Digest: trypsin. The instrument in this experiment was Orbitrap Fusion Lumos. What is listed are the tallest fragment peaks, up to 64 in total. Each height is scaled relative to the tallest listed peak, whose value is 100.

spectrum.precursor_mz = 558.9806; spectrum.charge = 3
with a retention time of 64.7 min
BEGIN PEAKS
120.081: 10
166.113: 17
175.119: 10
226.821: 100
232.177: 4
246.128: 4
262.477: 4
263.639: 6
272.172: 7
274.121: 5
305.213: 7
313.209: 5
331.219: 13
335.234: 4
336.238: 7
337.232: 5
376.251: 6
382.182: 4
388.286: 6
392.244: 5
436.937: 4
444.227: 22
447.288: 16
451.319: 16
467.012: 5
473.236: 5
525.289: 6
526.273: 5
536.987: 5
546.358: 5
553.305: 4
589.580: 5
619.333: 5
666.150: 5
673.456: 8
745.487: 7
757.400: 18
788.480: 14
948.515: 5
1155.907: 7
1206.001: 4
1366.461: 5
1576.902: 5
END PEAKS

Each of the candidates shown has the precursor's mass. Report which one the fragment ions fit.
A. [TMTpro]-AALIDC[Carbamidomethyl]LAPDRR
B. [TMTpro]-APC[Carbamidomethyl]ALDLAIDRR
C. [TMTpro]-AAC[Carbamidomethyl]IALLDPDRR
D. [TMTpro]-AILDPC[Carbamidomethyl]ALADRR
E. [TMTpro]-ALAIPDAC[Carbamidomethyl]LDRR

Best fit: A

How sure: confident, 99%
Ions assigned: 166.11 = y(2)^2; 175.12 = y(1); 263.64 = y(4)-NH3^2; 305.21 = intact tag; 313.21 = y(2)-H2O; 331.22 = y(2); 376.25 = b(1); 444.23 = y(7)^2; 447.29 = b(2); 525.29 = y(4)-H2O; 526.27 = y(4)-NH3; 553.31 = p-NH3^3; 673.46 = b(4); 788.48 = b(5); 948.52 = b(6)